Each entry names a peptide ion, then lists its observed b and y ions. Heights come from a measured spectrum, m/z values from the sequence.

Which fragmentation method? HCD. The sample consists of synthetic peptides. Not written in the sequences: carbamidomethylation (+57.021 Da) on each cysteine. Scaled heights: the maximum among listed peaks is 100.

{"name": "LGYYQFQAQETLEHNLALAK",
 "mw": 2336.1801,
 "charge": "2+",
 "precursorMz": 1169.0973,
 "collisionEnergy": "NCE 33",
 "peak_list": [[334.176, 100, "b3"], [766.457, 55, "y7"], [629.398, 38, "y6"], [1437.770, 38, "y13"], [218.150, 37, "y2"], [402.271, 37, "y4"], [1109.631, 37, "y10"], [331.234, 35, "y3"], [1366.733, 31, "y12"], [895.500, 29, "y8"], [625.298, 23, "b5"], [1238.674, 23, "y11"], [497.239, 20, "b4"], [1008.584, 20, "y9"], [515.355, 19, "y5"], [772.366, 19, "b6"], [147.113, 10, "y1"], [1712.897, 8, "y15"], [900.425, 7, "b7"], [971.462, 7, "b8"], [1565.828, 7, "y14"]]}

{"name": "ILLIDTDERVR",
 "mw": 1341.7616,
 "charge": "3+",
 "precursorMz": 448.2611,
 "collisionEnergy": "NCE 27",
 "peak_list": [[558.804, 100, "y9++"], [615.346, 35, "y10++"], [502.262, 23, "y8++"], [227.175, 15, "b2"], [388.206, 10, "y6++"], [445.720, 8, "y7++"], [280.169, 7, "y4++"], [340.259, 2, "b3"], [175.119, 1, "y1"]]}

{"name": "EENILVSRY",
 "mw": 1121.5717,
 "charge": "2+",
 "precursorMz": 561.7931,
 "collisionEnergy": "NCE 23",
 "peak_list": [[637.367, 100, "y5"], [524.283, 56, "y4"], [425.214, 44, "y3"], [864.494, 19, "y7"], [373.135, 16, "b3"], [486.219, 15, "b4"], [750.451, 11, "y6"], [259.092, 10, "b2"], [599.304, 7, "b5"], [471.256, 5, "b8++"], [338.182, 4, "y2"], [698.372, 3, "b6"], [182.081, 2, "y1"], [432.751, 2, "y7++"], [941.505, 1, "b8"]]}

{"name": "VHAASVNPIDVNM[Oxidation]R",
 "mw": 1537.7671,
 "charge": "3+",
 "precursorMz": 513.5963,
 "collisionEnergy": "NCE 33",
 "peak_list": [[650.293, 100, "y5"], [679.352, 100, "b7"], [430.718, 25, "y7++"], [565.309, 22, "b6"], [237.135, 21, "b2"], [466.241, 21, "b5"], [535.266, 18, "y4"], [308.172, 15, "b3"], [763.377, 15, "y6"], [860.429, 15, "y7"], [379.209, 12, "b4"], [436.197, 11, "y3"], [340.180, 10, "b7++"], [388.706, 6, "b8++"], [175.119, 4, "y1"], [322.154, 2, "y2"]]}

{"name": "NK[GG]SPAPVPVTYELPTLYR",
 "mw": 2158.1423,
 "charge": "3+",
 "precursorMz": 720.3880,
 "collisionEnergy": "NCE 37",
 "peak_list": [[649.367, 100, "y5"], [1155.604, 59, "y9"], [762.451, 49, "y6"], [612.310, 45, "b5"], [808.431, 45, "b7"], [891.493, 41, "y7"], [1054.557, 34, "y8"], [444.220, 25, "b3"], [1351.726, 25, "y11"], [357.188, 22, "b2"], [175.119, 20, "y1"], [1254.673, 13, "y10"], [355.185, 12, "b6++"], [553.304, 10, "b10++"], [552.314, 9, "y4"], [325.187, 8, "y5++"], [453.246, 8, "b8++"], [338.182, 7, "y2"], [271.140, 5, "b4++"], [451.266, 5, "y3"], [541.273, 5, "b4"], [709.363, 5, "b6"], [676.366, 3, "y11++"], [1004.552, 3, "b9"], [699.357, 2, "b12++"], [1105.600, 2, "b10"], [306.659, 1, "b5++"]]}